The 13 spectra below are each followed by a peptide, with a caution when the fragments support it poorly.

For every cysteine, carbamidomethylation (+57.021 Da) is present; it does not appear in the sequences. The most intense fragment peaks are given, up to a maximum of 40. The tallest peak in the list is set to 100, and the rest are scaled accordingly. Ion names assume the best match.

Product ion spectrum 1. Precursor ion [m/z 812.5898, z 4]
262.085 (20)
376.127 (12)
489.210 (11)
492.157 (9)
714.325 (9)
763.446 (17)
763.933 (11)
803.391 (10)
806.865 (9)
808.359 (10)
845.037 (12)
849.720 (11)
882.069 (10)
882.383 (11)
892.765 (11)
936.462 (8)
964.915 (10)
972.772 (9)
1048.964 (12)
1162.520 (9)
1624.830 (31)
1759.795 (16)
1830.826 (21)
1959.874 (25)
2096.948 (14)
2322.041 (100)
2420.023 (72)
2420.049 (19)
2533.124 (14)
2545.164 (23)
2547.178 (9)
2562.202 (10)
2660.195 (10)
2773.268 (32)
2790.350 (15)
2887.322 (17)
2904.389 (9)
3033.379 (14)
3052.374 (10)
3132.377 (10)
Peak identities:
| m/z | ion |
|---|---|
| 262.085 | b2 |
| 376.127 | b3 |
| 489.210 | b4 |
| 964.915 | y16-H3PO4^2 |
| 2420.023 | y20-H3PO4 |
| 2533.124 | y21-H3PO4 |
Candidate peptides:
#1 M[Oxidation]NNLQLPQHEAFNDEDEDRLS[Phospho]EIS[Phospho]AR (prob. 0.60)
#2 something else (prob. 0.40)
Observed mass: 3246.330 Da

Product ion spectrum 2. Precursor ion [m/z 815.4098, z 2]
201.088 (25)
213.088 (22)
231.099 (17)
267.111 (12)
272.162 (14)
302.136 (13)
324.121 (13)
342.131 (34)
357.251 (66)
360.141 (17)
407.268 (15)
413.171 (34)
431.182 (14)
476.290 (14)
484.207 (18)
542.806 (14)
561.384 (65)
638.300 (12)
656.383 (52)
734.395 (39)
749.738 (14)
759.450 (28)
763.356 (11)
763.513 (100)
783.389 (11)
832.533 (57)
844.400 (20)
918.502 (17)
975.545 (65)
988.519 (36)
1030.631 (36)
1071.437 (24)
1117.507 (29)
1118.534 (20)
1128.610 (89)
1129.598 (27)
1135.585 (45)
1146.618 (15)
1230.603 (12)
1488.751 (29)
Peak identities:
| m/z | ion |
|---|---|
| 357.251 | y3 |
| 763.513 | y7 |
| 1128.610 | y10 |
| 231.099 | b2 |
| 360.141 | b3 |
| 431.182 | b4 |
| 832.533 | y8-H3PO4 |
| 1030.631 | y10-H3PO4 |
| 213.088 | b2-H2O |
| 342.131 | b3-H2O |
| 413.171 | b4-H2O |
| 484.207 | b5-H2O |
| 201.088 | internal-EA |
| 302.136 | internal-TEA |
| 407.268 | internal-PPIV |
Candidate peptides:
#1 ETEAAPTS[Phospho]PPIVPLK (prob. 0.98)
Molecular formula: C70H117N16O26P | Organism: Homo sapiens | Observed mass: 1628.805 Da | Stretches of unproven order: E1-T2, P6-S8, P9-V12, P13-K15

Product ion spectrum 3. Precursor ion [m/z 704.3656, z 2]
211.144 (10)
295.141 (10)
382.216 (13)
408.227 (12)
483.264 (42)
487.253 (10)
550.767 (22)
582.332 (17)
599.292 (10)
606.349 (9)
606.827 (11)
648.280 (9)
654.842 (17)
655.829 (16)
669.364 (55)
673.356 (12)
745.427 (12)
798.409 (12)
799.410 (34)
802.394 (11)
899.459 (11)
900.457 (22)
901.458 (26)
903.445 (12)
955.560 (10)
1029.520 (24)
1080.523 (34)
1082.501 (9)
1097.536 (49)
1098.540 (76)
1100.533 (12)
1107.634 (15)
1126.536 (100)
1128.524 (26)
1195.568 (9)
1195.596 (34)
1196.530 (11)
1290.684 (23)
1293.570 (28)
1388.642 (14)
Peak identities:
| m/z | ion |
|---|---|
| 745.427 | y8 |
| 955.560 | y10 |
| 582.332 | b13-H3PO4^2 |
Candidate peptides:
#1 AITS[Phospho]PLAAGSKPSK (prob. 0.30)
#2 AIT[Phospho]SPLAAGSKPSK (prob. 0.30)
#3 something else (prob. 0.40)
Too few site-determining ions to place the modification firmly.
Observed mass: 1406.717 Da

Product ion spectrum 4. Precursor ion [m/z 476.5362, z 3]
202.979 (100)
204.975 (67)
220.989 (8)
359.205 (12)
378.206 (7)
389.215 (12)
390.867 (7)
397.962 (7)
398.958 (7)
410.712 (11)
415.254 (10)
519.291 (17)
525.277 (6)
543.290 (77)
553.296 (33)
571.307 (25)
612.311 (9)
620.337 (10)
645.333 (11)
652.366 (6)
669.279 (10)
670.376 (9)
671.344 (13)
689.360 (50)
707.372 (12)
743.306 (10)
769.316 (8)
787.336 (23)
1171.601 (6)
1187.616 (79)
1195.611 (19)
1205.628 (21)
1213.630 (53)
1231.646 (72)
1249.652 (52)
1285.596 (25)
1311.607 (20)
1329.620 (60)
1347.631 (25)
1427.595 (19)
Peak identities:
| m/z | ion |
|---|---|
| 359.205 | y3 |
| 543.290 | y5 |
| 525.277 | y5-H2O |
| 612.311 | y6-H3PO4 |
| 519.291 | b4-H3PO4 |
| 620.337 | b5-H3PO4 |
| 787.336 | b6-H3PO4 |
| 1427.595 | parent |
Candidate peptides:
#1 RRHS[Phospho]TS[Phospho]PSPSR (prob. 0.55)
#2 RRHST[Phospho]S[Phospho]PSPSR (prob. 0.30)
#3 something else (prob. 0.15)
Too few site-determining ions to place the modification firmly.
Organism: Homo sapiens | Observed mass: 1426.587 Da

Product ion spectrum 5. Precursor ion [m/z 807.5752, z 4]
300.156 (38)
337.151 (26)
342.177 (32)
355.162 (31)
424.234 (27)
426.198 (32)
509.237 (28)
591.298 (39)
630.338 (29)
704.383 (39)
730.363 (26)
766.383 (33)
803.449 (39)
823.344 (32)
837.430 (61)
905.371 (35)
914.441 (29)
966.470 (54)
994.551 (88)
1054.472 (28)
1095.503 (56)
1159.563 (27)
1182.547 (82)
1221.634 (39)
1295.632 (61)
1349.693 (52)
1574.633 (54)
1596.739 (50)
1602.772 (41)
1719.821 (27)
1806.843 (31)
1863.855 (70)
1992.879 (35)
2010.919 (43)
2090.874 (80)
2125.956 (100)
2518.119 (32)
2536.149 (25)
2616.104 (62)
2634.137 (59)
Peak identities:
| m/z | ion |
|---|---|
| 766.383 | y6 |
| 730.363 | b7 |
| 914.441 | b9 |
| 1574.633 | y13-H3PO4 |
| 823.344 | y14-H3PO4^2 |
Candidate peptides:
#1 GLKEGMNPSYDEYADS[Phospho]DEDQHDAYLER (prob. 0.40)
#2 GLKEGMNPSYDEY[Phospho]ADSDEDQHDAYLER (prob. 0.15)
#3 GLKEGMNPSY[Phospho]DEYADSDEDQHDAYLER (prob. 0.05)
#4 something else (prob. 0.40)
Too few site-determining ions to place the modification firmly.
Observed mass: 3226.272 Da

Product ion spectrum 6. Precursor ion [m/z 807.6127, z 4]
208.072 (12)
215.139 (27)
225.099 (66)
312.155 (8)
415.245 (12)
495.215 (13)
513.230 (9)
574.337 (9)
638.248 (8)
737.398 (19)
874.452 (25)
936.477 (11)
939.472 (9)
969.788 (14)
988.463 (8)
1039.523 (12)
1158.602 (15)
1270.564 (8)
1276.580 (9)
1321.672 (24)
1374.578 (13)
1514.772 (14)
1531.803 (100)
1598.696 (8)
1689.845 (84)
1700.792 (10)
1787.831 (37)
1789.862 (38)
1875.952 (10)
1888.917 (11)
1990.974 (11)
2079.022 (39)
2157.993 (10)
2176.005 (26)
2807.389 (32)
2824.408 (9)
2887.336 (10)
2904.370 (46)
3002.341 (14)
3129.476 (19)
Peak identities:
| m/z | ion |
|---|---|
| 574.337 | y5 |
| 737.398 | y6 |
| 874.452 | y7 |
| 1158.602 | y10 |
| 1321.672 | y11 |
| 1531.803 | y13 |
| 225.099 | b2 |
| 1514.772 | y13-NH3 |
| 936.477 | y16-NH3^2 |
Candidate peptides:
#1 SHPGQGRS[Phospho]GES[Phospho]VEEVPLYGNLHYLQTGR (prob. 0.90)
Molecular formula: C132H205N41O50P2 | Organism: Homo sapiens | Observed mass: 3226.422 Da | Stretches of unproven order: S1-H2, P3-V15, P16-L17, G19-L21, L24-R28

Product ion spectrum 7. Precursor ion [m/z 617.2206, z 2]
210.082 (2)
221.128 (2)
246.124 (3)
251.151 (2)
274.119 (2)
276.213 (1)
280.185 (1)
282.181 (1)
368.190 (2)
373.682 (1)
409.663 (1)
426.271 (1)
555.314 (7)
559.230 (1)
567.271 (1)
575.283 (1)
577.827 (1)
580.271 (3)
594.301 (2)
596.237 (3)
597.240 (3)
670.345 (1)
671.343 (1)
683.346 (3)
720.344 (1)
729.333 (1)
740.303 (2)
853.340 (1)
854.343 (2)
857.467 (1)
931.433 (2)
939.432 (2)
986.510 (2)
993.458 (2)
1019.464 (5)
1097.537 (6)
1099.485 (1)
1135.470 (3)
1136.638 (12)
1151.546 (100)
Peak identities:
| m/z | ion |
|---|---|
| 274.119 | b2 |
| 854.343 | b7 |
| 594.301 | y6-H3PO4 |
| 246.124 | a2 |
Candidate peptides:
#1 SWTS[Phospho]PKSS[Phospho]GH (prob. 0.45)
#2 SWT[Phospho]SPKSS[Phospho]GH (prob. 0.15)
#3 S[Phospho]WTSPKSS[Phospho]GH (prob. 0.10)
#4 SWTS[Phospho]PKS[Phospho]SGH (prob. 0.05)
#5 something else (prob. 0.25)
Too few site-determining ions to place the modification firmly.
Observed mass: 1232.427 Da

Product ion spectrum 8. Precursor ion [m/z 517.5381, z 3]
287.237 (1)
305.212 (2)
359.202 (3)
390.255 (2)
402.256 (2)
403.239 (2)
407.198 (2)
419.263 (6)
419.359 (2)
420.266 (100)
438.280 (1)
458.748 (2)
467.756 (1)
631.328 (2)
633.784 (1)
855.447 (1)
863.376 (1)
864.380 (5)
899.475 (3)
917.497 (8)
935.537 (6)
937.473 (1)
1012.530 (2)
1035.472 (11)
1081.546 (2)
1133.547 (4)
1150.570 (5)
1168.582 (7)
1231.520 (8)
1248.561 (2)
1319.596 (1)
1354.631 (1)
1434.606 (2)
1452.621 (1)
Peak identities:
| m/z | ion |
|---|---|
| 359.202 | y3 |
| 1035.472 | y8-H2O |
| 1012.530 | y9-H3PO4 |
| 633.784 | y11-H3PO4^2 |
Candidate peptides:
#1 DAS[Phospho]SGKENRS[Phospho]PSR (prob. 0.45)
#2 DASS[Phospho]GKENRS[Phospho]PSR (prob. 0.40)
#3 something else (prob. 0.15)
Too few site-determining ions to place the modification firmly.
Organism: Homo sapiens | Observed mass: 1549.592 Da

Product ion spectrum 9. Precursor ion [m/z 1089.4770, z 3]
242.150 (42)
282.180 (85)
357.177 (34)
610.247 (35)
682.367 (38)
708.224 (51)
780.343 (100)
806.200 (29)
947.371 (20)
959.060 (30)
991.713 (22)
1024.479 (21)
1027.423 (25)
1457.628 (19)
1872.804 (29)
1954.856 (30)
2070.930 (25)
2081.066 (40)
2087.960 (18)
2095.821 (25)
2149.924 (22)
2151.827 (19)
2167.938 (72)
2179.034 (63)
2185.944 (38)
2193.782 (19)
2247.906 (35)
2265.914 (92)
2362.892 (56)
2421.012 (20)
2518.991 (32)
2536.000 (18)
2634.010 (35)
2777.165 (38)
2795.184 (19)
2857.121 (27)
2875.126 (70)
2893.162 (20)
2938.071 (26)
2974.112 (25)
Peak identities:
| m/z | ion |
|---|---|
| 242.150 | y4-H2O^2 |
| 1954.856 | y17-H3PO4 |
Candidate peptides:
#1 GPLNSESSNQSLCSVGSLS[Phospho]DKEVET[Phospho]PEKK (prob. 0.20)
#2 GPLNSESSNQSLCSVGS[Phospho]LSDKEVET[Phospho]PEKK (prob. 0.15)
#3 GPLNSESSNQSLCS[Phospho]VGSLSDKEVET[Phospho]PEKK (prob. 0.10)
#4 something else (prob. 0.55)
Too few site-determining ions to place the modification firmly.
Observed mass: 3265.409 Da

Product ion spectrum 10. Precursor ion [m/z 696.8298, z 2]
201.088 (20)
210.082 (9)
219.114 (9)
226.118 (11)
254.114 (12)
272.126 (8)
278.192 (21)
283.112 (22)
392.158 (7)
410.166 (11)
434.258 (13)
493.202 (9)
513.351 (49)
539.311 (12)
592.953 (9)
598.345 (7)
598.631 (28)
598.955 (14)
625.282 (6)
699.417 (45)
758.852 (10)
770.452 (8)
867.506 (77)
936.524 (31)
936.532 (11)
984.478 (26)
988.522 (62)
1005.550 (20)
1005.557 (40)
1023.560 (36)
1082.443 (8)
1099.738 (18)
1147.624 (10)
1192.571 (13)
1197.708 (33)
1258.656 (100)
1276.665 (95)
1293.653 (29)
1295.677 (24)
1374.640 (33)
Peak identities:
| m/z | ion |
|---|---|
| 513.351 | y4 |
| 699.417 | y6 |
| 770.452 | y7 |
| 867.506 | y8 |
| 434.258 | y8^2 |
| 1192.571 | y11 |
| 201.088 | b2 |
| 272.126 | b3 |
| 936.524 | y9-H3PO4 |
| 1023.560 | y10-H3PO4 |
| 254.114 | b3-H2O |
| 226.118 | internal-PAG |
Candidate peptides:
#1 EAASS[Phospho]PAGEPLRK (prob. 0.95)
Molecular formula: C55H94N17O23P | Organism: Homo sapiens | Observed mass: 1391.645 Da | Stretches of unproven order: E1-A2, S4-S5, G8-E9, P10-K13

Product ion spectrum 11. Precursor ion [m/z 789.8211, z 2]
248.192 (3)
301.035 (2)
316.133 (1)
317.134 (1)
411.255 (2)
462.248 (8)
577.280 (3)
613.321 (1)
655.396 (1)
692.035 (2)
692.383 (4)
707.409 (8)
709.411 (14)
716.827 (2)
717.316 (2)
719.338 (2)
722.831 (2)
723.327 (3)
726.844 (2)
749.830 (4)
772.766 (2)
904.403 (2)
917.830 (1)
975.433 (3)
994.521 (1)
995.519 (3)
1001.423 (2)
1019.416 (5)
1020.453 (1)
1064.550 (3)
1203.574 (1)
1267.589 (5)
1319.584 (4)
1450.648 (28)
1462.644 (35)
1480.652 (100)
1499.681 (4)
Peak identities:
| m/z | ion |
|---|---|
| 462.248 | y3 |
| 577.280 | y4 |
| 1267.589 | y10 |
| 975.433 | y8-NH3 |
| 904.403 | b9-H3PO4 |
| 1019.416 | b10-H3PO4 |
Candidate peptides:
#1 GSS[Phospho]FQSGRDDTWR (prob. 0.60)
#2 GS[Phospho]SFQSGRDDTWR (prob. 0.30)
Too few site-determining ions to place the modification firmly.
Organism: Homo sapiens | Observed mass: 1577.628 Da

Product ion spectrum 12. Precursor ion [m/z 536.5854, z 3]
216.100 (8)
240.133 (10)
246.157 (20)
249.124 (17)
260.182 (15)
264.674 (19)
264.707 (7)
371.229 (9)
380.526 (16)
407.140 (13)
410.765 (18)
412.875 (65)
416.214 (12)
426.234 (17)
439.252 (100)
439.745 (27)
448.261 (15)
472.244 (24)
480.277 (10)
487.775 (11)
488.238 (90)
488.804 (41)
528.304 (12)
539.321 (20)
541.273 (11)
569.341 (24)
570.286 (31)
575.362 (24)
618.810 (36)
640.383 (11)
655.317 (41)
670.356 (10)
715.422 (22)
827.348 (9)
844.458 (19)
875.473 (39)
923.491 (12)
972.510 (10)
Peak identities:
| m/z | ion |
|---|---|
| 246.157 | y2 |
| 472.244 | y4 |
| 426.234 | b4 |
| 539.321 | b5 |
| 541.273 | y5-H3PO4 |
| 655.317 | y6-H3PO4 |
| 240.133 | b2-H2O |
Candidate peptides:
#1 KEPAITSQNS[Phospho]PEAR (prob. 0.90)
Molecular formula: C63H107N20O27P | Organism: Homo sapiens | Observed mass: 1606.734 Da | Stretches of unproven order: K1-A4, T6-S10, P11-E12, A13-R14

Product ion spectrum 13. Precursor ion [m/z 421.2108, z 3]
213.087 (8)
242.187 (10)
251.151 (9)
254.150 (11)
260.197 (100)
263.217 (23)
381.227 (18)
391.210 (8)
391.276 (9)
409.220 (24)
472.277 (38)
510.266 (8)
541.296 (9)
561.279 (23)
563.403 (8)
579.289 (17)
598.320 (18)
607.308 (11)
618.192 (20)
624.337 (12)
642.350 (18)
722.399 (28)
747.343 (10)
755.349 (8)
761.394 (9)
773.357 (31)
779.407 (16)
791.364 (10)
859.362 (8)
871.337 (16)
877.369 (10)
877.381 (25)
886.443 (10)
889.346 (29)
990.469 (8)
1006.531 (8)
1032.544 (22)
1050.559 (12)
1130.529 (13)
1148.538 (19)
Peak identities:
| m/z | ion |
|---|---|
| 260.197 | y2 |
| 472.277 | y4 |
| 877.381 | y7 |
| 990.469 | y8 |
| 1148.538 | y10 |
| 242.187 | y2-H2O |
| 541.296 | y5-H3PO4 |
| 642.350 | y6-H3PO4 |
| 779.407 | y7-H3PO4 |
| 1050.559 | y10-H3PO4 |
| 1130.529 | y10-H2O |
| 254.150 | b3-H2O |
| 213.087 | internal-PD |
| 251.151 | internal-LH |
| 409.220 | internal-GTLH |
Candidate peptides:
#1 IGTLHTS[Phospho]PDLK (prob. 0.95)
Molecular formula: C52H89N14O20P | Organism: Homo sapiens | Observed mass: 1260.611 Da | Stretches of unproven order: G2-T3, H5-S7, P8-D9, L10-K11

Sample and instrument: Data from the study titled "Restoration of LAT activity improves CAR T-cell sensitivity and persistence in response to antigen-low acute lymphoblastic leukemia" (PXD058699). Sample source (organism): Homo sapiens. The digest was prepared with trypsin. Instrument = Q Exactive HF-X. Processing: isotope clusters collapsed and converted to charge 1; other peaks left as measured.